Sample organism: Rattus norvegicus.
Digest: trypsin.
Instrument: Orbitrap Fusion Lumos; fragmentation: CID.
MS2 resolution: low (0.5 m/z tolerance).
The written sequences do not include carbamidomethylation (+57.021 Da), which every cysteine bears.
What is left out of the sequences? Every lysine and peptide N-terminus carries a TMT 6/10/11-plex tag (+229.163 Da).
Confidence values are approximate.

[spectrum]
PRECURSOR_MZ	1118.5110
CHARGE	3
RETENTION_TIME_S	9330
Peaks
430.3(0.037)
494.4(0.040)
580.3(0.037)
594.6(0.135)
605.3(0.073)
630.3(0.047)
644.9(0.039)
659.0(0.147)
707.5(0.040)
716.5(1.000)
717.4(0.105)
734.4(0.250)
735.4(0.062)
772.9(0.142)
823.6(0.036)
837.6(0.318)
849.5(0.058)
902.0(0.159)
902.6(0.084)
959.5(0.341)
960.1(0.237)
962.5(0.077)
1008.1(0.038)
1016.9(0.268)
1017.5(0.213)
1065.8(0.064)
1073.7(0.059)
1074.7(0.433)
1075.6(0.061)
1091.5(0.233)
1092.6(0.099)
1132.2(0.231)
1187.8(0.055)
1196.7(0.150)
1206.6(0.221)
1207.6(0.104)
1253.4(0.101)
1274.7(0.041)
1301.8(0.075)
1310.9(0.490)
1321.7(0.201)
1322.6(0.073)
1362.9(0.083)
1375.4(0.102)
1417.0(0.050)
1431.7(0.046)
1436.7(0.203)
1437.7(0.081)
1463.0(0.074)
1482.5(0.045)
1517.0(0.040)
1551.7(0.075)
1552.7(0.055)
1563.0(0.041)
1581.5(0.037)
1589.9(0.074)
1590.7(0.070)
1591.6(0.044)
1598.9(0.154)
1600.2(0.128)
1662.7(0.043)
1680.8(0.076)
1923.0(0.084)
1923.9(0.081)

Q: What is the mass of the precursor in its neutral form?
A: (m/z − 1.00728) × 3 = 3352.511 Da.

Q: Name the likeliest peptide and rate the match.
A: AEAEKAEEDLEEDDDDELDETLSER
Conf.: secure, 99%

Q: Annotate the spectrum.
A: b9++ 716.5, b19++ 1310.9, b15++ 1074.7, b13++ 959.5, b11++ 837.6, b14++ 1016.9, y6 734.4, y9 1091.5, b16++ 1132.2, y10 1206.6, y12 1436.7, y11 1321.7, b12++ 902.0, b17++ 1196.7, b8++ 659.0, b10++ 772.9, b7++ 594.6, y10 13C 1207.6, b20++ 1375.4, b18++ 1253.4, y9 13C 1092.6, y16 1923.0, y21++ 1362.9, y12 13C 1437.7, y16 13C 1923.9, y8 962.5, y14 1680.8, b19-H2O++ 1301.8, y13 1551.7, y5 605.3, y11 13C 1322.6, y6 13C 735.4, y9-H2O 1073.7, y7 849.5, y13 13C 1552.7, b4 630.3, b9 1431.7, y14-H2O 1662.7, b5++ 494.4, b14-H2O++ 1008.1, b2 430.3

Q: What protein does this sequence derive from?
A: Mitochondrial import receptor subunit TOM22 homolog (Tomm22, Q75Q41), residues 23 to 47.

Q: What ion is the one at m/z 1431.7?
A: Peak m/z 1431.7 -> b9: the first 9 residues (AEAEKAEED), charge 1+.